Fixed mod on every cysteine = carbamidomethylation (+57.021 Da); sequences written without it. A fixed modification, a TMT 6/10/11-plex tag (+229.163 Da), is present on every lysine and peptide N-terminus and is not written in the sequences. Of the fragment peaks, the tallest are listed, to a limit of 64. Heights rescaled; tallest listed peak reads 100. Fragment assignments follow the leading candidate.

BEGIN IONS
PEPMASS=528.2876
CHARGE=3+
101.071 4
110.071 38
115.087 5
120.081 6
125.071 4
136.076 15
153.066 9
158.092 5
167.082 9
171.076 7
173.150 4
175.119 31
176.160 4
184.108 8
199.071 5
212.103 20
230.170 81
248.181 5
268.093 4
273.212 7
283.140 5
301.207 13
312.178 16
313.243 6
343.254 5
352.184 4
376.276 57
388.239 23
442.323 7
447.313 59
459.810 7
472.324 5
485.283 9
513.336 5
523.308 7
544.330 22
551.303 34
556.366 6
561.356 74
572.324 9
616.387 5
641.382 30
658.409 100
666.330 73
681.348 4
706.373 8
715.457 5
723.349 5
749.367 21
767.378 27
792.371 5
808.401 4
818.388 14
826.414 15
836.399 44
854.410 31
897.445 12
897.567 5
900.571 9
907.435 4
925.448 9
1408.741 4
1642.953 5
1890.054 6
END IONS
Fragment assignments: y1 at 376.276; y2 at 447.313; y3 at 561.356; y4 at 658.409; b1 at 301.207; b2 at 388.239; b3 at 551.303; b4 at 666.330; b5 at 767.378; b6 at 854.410; b7 at 925.448; y3-NH3 at 544.330; y4-NH3 at 641.382; b5-H2O at 749.367; b6-H2O at 836.399; b7-H2O at 907.435; a1 at 273.212; a3 at 523.308; a6 at 826.414; int PN-CO at 184.108; int PN at 212.103; int APN at 283.140; imm(Y) at 136.076; whole tag at 230.170
Top hit: ASYDTSAPNAK, probability 99%
Mods: only the fixed ones
Calculated mass: 1581.8404 Da
Precursor error: +0.3 ppm
Intensity explained: 71%
Bonds covered: 10 of 10
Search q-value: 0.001
Protein: N(6)-adenosine-methyltransferase non-catalytic subunit METTL14 (METTL14, Q9HCE5)
Protein positions: 53-63
Protein's organism: Homo sapiens
Observed mass: 1581.841 Da

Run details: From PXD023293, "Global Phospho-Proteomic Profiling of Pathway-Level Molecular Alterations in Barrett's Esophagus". The biological source of the sample is Homo sapiens. Sample conditions: material: esophageal biopsy; multiplexed: Barrett's esophagus, paired adjacent normal and non-Barrett's control biopsies. For digestion, trypsin was used. Instrument of acquisition: Q Exactive HF-X. Fragment m/z values are singly charged equivalents where a charge could be assigned, and as recorded otherwise.